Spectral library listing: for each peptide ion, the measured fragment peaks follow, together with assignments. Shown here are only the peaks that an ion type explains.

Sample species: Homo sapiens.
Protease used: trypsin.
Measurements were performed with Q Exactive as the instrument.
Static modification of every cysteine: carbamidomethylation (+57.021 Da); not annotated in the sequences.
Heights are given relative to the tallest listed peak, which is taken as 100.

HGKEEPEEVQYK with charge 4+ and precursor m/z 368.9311
BEGIN PEAKS
  102.06	37 "imm. E"
  110.07	57 "imm. H"
  130.08	70 "y1-17"
  136.08	100 "imm. Y"
  147.11	55 "y1"
  167.09	9 "a2"
  211.11	7 "y3-17^2"
  227.10	21 "EP internal"
  310.17	22 "y2"
  339.66	31 "b6^2"
  356.14	10 "EEP internal"
  395.18	13 "b7-18^2"
  404.18	29 "b7^2"
  420.22	16 "y3-18"
  421.21	47 "y3-17"
  434.21	10 "b4-18"
  438.23	8 "y3"
  459.70	8 "b8-18^2"
  468.70	15 "b8^2"
  537.30	9 "y4"
  563.25	9 "b5-18"
  581.27	24 "b5"
END PEAKS
Probability: 99%

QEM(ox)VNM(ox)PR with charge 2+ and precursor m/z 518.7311
BEGIN PEAKS
  101.07	36 "a1"
  102.06	16 "imm. E"
  158.09	17 "y1-17"
  175.12	54 "y1"
  241.08	26 "b2-17"
  255.14	34 "y2-17"
  272.17	86 "y2"
  355.21	22 "y3-64"
  388.12	100 "b3-17"
  419.21	27 "y3"
  469.25	65 "y4-64"
  509.72	33 "p-18^2"
  533.25	74 "y4"
  568.31	64 "y5-64"
  632.31	50 "y5"
  715.36	45 "y6-64"
  779.35	14 "y6"
END PEAKS
Probability: 99%

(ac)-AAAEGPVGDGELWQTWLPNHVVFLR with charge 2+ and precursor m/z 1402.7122
BEGIN PEAKS
  120.08	5 "imm. F"
  143.08	4 "AA internal"
  155.08	5 "GP internal"
  159.09	7 "imm. W"
  169.13	16 "PV-28 internal"
  175.12	22 "y1"
  185.09	36 "b2"
  187.07	3 "EG internal"
  197.13	4 "PV internal"
  201.09	9 "AE internal"
  228.13	8 "a3"
  254.15	4 "GPV internal"
  256.13	39 "b3"
  258.11	10 "AEG internal"
  272.12	6 "AAE internal"
  288.20	7 "y2"
  369.18	9 "PVGD internal"
  385.17	19 "b4"
  426.19	12 "PVGDG internal"
  435.27	16 "y3"
  442.19	29 "b5"
  534.33	21 "y4"
  539.24	5 "b6"
  633.41	6 "y5"
  638.31	9 "b7"
  770.46	7 "y6"
  964.53	7 "y8-17"
  981.56	100 "y8"
  996.43	4 "b11"
  1094.65	27 "y9"
  1202.11	5 "y21-17^2"
  1280.72	18 "y10"
  1381.76	18 "y11"
  1394.18	6 "p-17^2"
  1492.79	4 "y12-17"
END PEAKS
Probability: 99%